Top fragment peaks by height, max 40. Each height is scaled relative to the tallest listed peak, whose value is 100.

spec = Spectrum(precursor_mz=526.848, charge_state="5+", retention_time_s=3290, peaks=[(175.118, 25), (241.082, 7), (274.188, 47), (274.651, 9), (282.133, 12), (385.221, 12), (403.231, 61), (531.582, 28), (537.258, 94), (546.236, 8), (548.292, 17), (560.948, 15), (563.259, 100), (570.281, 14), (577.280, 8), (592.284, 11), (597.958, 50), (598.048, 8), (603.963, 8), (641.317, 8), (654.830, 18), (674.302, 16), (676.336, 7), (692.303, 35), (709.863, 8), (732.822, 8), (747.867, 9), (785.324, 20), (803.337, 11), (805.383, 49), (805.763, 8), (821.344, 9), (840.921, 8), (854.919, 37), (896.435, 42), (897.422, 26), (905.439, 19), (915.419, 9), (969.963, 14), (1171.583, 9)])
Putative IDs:
1. KQGPHFAEYLHWDVTEEC[Carbamidomethyl]EVR (99%)
PTMs: carbamidomethylation on C18; Molecular formula: C117H168N32O36S; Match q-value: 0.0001; Organism: Mus musculus; Precursor neutral mass: 2629.204 Da; Stretches of unproven order: K1-H5, F6-L10
What each peak is: 563.259 = y4; 537.258 = b13+++; 403.231 = y3; 805.383 = b13++; 274.188 = y2; 896.435 = b15-H2O++; 854.919 = b14++; 692.303 = y5; 175.118 = y1; 905.439 = b15++; 654.830 = b11++; 548.292 = b5; 674.302 = y5-H2O; 570.281 = b14+++; 969.963 = b16++; 282.133 = y4++; 385.221 = y3-H2O; 803.337 = y6-H2O; 747.867 = b12++; 821.344 = y6; 274.651 = b5++; 1171.583 = b10; 603.963 = b15+++; 546.236 = y4-NH3

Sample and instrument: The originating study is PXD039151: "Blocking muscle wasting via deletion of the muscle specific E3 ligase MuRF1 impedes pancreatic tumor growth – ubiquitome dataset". The sample is from Mus musculus. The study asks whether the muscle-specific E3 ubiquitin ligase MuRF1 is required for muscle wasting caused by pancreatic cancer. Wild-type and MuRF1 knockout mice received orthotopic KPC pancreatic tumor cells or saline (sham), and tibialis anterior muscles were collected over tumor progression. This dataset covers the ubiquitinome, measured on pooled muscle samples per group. Sample conditions: material: tibialis anterior muscle (pooled); extract: diGly (K-ε-GG) ubiquitin remnant peptide enrichment. Enzymatic digestion was performed using trypsin. Setup: Orbitrap Fusion Lumos, HCD.